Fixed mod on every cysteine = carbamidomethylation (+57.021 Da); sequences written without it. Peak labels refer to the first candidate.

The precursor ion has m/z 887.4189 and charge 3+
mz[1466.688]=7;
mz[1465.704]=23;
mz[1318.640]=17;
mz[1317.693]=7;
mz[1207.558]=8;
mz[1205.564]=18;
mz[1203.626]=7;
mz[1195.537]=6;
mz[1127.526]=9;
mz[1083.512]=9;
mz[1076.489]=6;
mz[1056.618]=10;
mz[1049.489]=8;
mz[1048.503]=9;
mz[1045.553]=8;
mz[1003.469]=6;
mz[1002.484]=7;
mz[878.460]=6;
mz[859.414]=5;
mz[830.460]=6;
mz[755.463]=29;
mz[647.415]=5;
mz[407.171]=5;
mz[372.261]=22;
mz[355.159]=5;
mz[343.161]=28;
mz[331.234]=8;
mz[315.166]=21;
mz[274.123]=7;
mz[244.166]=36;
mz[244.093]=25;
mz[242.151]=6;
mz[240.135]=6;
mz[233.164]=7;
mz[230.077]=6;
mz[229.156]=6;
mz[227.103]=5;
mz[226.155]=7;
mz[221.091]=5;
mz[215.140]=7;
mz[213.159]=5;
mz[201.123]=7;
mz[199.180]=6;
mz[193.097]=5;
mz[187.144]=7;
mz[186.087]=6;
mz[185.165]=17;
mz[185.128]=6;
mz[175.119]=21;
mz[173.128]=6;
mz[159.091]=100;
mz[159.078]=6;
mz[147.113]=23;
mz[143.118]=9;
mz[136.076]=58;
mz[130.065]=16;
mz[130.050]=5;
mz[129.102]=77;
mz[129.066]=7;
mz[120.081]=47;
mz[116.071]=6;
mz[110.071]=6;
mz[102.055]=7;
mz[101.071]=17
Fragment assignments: 147.113 = y_1 +K | 244.166 = y_2 +P | 372.261 = y_3 +K | 830.460 = y_7 | 1045.553 = y_9 +SQ | 1083.512 = y_19++ | 221.091 = b_2 +YG | 407.171 = b_3 +W | 129.102 = y_1-H2O | 226.155 = y_2-H2O | 193.097 = a_2 | 101.071 = Imm-Q | 102.055 = Imm-E | 120.081 = Imm-F | 136.076 = Imm-Y | 159.091 = Imm-W
Ranked matches:
  YGWSADESGQIFICSQEESIKPK via the M+1 peak, fairly confident, 85%
Modifications: only the fixed ones
Elemental formula: C117H175N29O40S
Explained intensity: 48%
Bonds covered: 8 of 22
Precursor neutral mass: 2659.235 Da (M+1 peak)
Order not shown by the fragments: Y1-G2, A5-C14, S15-Q16, E17-I20

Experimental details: The analysed material came from Homo sapiens. Recorded for this sample: strain: primary erythroid progenitor (CFU-E) cells; material: whole cell lysate; clinical group: healthy donor; treatment: unstimulated, growth factor deprived; method: label-free LC-MS/MS, Q Exactive. The protease here was trypsin. Fragmentation: HCD.